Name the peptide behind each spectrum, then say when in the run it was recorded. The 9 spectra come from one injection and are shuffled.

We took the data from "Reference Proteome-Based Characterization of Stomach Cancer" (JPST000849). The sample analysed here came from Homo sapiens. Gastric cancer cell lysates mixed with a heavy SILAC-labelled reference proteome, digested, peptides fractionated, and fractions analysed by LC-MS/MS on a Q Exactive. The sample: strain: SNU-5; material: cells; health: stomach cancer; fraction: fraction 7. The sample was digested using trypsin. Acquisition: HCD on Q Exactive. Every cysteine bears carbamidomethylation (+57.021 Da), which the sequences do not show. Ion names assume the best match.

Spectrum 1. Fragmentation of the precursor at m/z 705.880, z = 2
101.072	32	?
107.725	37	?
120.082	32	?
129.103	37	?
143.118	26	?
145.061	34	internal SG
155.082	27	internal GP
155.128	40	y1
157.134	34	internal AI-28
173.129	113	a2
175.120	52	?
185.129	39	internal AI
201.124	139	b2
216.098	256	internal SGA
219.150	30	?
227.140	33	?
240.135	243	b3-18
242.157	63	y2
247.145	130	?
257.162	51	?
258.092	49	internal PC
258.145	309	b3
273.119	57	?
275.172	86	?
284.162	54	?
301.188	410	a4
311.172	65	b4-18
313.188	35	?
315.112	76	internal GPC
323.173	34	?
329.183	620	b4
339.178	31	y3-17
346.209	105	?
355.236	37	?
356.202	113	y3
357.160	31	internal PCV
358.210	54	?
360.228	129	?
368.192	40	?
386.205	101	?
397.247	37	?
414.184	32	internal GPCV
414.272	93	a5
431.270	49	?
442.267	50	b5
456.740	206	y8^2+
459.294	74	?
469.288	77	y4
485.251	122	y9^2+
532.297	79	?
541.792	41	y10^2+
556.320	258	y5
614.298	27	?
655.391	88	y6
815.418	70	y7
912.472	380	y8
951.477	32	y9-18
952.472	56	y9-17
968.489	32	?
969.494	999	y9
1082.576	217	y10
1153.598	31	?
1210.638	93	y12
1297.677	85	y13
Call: ISGAIGPCVSLNSK(+8)
Match confidence: 99%
tR = 94.7 min

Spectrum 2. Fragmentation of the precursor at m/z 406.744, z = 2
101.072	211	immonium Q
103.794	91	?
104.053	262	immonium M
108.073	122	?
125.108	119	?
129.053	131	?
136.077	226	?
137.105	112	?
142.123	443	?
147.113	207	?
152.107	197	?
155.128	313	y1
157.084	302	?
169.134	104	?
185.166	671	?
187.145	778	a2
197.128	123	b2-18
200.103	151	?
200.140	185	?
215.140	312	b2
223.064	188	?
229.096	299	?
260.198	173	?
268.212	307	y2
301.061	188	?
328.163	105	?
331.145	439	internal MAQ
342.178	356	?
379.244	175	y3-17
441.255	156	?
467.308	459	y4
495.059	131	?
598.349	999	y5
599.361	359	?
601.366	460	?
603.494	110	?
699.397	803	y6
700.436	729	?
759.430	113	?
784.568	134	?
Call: LTMAQLK(+8)
Match confidence: 99%
tR = 40.7 min

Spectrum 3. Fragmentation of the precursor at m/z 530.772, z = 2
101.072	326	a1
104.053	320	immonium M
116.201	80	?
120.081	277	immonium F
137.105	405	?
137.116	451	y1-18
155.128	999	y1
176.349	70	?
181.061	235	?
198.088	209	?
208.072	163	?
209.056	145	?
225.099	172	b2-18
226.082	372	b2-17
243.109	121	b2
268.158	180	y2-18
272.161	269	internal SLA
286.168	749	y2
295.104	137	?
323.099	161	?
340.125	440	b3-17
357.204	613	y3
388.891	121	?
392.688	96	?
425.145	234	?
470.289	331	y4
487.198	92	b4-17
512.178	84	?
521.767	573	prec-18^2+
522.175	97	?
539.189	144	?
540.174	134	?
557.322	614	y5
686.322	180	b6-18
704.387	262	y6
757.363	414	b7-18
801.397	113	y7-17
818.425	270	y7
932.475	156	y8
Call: QNNFSLAMK(+8)
Match confidence: 99%
tR = 52.6 min

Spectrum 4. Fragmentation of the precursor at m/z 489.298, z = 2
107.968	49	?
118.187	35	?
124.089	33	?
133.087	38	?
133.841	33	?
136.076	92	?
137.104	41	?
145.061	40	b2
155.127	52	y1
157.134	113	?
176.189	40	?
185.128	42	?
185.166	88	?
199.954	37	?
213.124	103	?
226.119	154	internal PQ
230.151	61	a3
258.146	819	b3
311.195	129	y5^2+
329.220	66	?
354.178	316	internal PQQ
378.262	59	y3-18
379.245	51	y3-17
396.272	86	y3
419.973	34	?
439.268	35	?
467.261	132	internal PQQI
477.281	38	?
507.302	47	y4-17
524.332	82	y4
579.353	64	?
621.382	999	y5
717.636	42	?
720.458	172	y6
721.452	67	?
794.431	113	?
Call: SGLVPQQIK(+8)
Match confidence: 99%
tR = 43.3 min

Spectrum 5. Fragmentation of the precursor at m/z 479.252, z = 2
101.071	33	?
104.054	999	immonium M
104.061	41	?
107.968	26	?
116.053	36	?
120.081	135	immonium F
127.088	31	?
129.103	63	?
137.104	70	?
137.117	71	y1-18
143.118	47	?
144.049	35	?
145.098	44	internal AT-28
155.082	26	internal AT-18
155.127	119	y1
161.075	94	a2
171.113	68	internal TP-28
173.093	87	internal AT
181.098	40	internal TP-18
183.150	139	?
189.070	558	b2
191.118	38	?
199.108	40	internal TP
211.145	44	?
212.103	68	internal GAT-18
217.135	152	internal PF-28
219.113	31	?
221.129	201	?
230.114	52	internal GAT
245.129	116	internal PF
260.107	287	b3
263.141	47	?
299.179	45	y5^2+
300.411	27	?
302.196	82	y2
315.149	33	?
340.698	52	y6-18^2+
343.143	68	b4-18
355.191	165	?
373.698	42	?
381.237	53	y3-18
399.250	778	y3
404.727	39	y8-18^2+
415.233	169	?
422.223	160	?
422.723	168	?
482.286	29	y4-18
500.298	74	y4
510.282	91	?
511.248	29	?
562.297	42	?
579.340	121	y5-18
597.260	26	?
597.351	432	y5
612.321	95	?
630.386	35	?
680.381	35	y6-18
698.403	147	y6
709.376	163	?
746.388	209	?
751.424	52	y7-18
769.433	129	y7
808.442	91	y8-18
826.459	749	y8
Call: MGATPTPFK(+8)
Match confidence: 99%
tR = 40.1 min

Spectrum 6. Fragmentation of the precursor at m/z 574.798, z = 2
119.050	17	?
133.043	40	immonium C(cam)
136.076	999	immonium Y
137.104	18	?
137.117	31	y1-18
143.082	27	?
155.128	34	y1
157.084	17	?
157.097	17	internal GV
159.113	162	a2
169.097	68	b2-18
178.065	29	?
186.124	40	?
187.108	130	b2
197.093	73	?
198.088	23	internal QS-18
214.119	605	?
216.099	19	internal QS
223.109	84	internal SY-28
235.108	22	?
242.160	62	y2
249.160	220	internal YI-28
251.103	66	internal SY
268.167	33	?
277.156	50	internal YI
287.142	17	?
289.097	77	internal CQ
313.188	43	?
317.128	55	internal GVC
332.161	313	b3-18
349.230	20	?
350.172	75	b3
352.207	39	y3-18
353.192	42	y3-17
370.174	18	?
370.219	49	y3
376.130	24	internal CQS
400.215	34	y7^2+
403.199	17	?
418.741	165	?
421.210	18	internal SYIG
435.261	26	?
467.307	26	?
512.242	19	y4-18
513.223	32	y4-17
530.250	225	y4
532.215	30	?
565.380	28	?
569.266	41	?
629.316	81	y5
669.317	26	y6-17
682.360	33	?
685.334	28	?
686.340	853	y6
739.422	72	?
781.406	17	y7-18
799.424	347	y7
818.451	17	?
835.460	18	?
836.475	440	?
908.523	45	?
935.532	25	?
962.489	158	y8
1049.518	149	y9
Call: VSYIGVCQSK(+8)
Match confidence: 99%
tR = 35.9 min

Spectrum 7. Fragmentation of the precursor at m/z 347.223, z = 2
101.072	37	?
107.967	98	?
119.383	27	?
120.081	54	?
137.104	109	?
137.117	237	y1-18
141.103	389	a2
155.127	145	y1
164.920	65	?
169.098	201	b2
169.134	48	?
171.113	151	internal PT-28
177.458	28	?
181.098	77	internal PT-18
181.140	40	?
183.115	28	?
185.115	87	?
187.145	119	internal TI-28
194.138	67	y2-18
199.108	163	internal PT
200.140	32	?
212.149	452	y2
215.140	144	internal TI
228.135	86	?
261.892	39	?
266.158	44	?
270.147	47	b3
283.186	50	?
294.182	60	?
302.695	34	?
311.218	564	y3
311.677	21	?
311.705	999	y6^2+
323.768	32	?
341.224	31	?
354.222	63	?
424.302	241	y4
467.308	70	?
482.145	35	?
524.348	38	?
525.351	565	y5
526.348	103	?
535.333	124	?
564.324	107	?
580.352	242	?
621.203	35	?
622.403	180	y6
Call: APTIVGK(+8)
Match confidence: 99%
tR = 15.1 min

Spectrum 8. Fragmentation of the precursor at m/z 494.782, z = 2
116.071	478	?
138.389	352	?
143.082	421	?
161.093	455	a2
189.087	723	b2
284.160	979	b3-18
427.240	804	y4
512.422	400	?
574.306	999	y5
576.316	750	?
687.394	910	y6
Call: STLLFSQGK(+8)
Match confidence: 99%
tR = 50.0 min

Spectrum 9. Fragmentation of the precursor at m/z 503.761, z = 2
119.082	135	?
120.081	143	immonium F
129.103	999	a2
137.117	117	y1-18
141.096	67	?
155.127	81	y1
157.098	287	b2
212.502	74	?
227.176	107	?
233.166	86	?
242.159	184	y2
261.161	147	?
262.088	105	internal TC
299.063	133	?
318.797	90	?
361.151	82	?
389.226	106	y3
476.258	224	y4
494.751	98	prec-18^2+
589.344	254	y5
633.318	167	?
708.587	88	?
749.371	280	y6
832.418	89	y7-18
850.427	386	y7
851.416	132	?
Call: GVTCLSFSK(+8)
Match confidence: 99%
tR = 49.9 min